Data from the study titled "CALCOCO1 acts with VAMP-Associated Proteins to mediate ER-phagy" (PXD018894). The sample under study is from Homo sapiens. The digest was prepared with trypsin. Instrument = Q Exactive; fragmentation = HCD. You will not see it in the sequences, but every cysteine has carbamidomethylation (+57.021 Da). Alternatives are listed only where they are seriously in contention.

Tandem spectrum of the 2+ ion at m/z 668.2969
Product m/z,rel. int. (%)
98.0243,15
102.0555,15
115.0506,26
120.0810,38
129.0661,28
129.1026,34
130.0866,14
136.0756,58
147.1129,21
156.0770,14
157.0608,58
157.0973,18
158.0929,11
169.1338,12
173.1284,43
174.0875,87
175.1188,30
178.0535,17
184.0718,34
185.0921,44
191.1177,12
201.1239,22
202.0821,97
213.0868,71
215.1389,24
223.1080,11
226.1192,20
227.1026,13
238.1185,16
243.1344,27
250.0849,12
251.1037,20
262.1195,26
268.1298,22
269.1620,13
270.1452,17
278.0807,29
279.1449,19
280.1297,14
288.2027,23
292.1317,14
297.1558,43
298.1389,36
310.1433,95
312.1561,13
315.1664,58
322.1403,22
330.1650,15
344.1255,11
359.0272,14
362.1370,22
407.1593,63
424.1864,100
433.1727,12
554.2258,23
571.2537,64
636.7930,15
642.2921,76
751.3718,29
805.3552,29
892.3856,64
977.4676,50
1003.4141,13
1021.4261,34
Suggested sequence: NSLESYAFNM[Dioxidation]K [0.90]
Modified residues: dioxidation on M10 | Elemental formula: C57H86N14O21S | Mass error: -1.5 ppm | Intensity explained: 67% | Backbone bonds with an ion: 9 of 10 | Protein match: Heat shock cognate 71 kDa protein (HSPA8, P11142)
Annotated peaks: 102.0555 = E immonium; 120.0810 = F immonium; 129.1026 = y1-H2O; 130.0866 = y1-NH3; 136.0756 = Y immonium; 147.1129 = y1; 173.1284 = SL-CO internal; 174.0875 = a2; 184.0718 = b2-H2O; 201.1239 = SL internal; 202.0821 = b2; 215.1389 = LE-CO internal; 223.1080 = SY-CO internal; 243.1344 = LE internal; 250.0849 = NM[Dioxidation]-CO internal; 251.1037 = SY internal; 262.1195 = FN internal; 278.0807 = NM[Dioxidation] internal; 292.1317 = y2-H2O; 297.1558 = b3-H2O; 298.1389 = b3-NH3; 310.1433 = y2; 312.1561 = SLE-H2O internal; 315.1664 = b3; 322.1403 = SYA internal; 330.1650 = SLE internal; 407.1593 = y3-NH3; 424.1864 = y3; 554.2258 = y4-NH3; 571.2537 = y4; 642.2921 = y5; 805.3552 = y6; 892.3856 = y7; 1003.4141 = y8-H2O; 1021.4261 = y8